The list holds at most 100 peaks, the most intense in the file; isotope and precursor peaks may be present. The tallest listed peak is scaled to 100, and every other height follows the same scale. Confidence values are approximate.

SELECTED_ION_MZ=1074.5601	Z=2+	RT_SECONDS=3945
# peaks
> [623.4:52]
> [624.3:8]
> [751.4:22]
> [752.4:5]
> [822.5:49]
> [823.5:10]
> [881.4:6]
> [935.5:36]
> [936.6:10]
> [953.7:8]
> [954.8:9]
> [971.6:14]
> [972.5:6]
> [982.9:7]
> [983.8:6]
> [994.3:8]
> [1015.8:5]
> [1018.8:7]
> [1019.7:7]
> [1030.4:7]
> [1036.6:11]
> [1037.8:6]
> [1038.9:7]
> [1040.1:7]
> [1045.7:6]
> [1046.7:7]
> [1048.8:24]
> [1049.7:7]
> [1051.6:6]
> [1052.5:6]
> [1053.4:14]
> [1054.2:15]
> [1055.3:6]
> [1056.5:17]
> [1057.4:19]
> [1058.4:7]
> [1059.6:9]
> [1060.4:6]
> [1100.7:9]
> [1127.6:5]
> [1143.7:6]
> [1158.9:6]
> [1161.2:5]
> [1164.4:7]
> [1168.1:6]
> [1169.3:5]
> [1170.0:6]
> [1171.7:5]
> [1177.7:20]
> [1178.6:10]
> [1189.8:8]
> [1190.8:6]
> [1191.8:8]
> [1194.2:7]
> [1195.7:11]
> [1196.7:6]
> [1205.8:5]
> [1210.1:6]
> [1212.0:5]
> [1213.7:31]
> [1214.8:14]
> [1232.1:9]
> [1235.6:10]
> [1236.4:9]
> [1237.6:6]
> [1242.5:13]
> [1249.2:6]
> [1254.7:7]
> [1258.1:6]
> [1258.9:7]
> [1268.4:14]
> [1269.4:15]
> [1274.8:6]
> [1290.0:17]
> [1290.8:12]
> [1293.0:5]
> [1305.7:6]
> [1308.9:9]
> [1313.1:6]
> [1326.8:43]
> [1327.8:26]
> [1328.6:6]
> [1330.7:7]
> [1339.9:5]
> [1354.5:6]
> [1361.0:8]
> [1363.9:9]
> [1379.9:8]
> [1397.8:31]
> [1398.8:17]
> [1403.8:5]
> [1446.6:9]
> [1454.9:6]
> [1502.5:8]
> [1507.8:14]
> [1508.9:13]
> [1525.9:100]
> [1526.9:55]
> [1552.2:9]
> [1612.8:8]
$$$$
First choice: QATITTELIEIIAGASALM(+15.99)DA
Probability correct: 0.95
Modified residues: oxidation on M19 | Elemental formula: C92H158N22O34S | Calculated monoisotopic mass: 2147.1032 Da | Mass error: +1.2 ppm | Matched intensity: 52% | Bond coverage: 8 of 20 | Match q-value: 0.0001 | Organism: Chlamydomonas reinhardtii
Assigned peaks: b15 (1525.9), b15 M+1 (1526.9), y6 (623.4), y9 (822.5), b12 (1326.8), y10 (935.5), b13 (1397.8), b11 (1213.7), b12 M+1 (1327.8), y8 (751.4), y12 (1177.7), b13 M+1 (1398.8), b15-H2O (1507.8), b9 (971.6), b11 M+1 (1214.8), b11-H2O (1195.7), y12 M+1 (1178.6), y10 M+1 (936.6), y9 M+1 (823.5), b12-H2O (1308.9), b10 (1100.7), y6 M+1 (624.3), b9-H2O (953.7), b13-H2O (1379.9), b9 M+1 (972.5), b14 (1454.9), y8 M+1 (752.4), y14 (1403.8)

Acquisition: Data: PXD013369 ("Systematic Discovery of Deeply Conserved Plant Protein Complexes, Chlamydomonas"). Taxon: Chlamydomonas reinhardtii. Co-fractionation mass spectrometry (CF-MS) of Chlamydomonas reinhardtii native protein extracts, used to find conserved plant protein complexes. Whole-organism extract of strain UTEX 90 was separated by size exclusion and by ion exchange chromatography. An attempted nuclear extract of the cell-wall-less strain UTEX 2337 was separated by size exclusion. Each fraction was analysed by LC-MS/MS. Recorded for this sample: run type: fraction series; material: whole cells; fraction: 50. Protease: trypsin. Precursors were fragmented using CID. Expect fragment mass errors of up to 0.5 m/z.